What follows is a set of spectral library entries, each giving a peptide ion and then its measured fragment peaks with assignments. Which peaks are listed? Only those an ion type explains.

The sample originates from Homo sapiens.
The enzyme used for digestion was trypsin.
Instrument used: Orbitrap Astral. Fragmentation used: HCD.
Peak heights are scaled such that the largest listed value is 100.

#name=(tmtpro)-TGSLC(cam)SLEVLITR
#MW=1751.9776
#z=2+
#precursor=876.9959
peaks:
175.1185 ... 100 "y1"
259.1400 ... 32 "y2-17"
389.2498 ... 19 "y3"
601.4050 ... 73 "y5"
663.3987 ... 27 "b4"
730.4424 ... 18 "y6"
843.5391 ... 19 "y7"
868.4938 ... 38 "precursor-17(2+)"
910.4641 ... 24 "b6"
930.5605 ... 19 "y8"
1090.5870 ... 22 "y9"
1152.5820 ... 52 "b8"
1251.6633 ... 28 "b9"
1347.7205 ... 56 "y12"
Assignment confidence: very high

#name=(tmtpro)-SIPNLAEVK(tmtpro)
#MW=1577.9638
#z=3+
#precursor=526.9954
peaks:
305.2124 ... 6 "intact tag"
392.2446 ... 17 "b1"
451.3183 ... 100 "y1"
477.3357 ... 13 "a2"
487.3170 ... 6 "b2-18"
505.3287 ... 61 "b2"
550.3866 ... 38 "y2"
679.4279 ... 35 "y3"
698.4139 ... 9 "b4-18"
716.4242 ... 68 "b4"
801.5143 ... 7 "a5"
829.5146 ... 8 "b5"
Assignment confidence: very high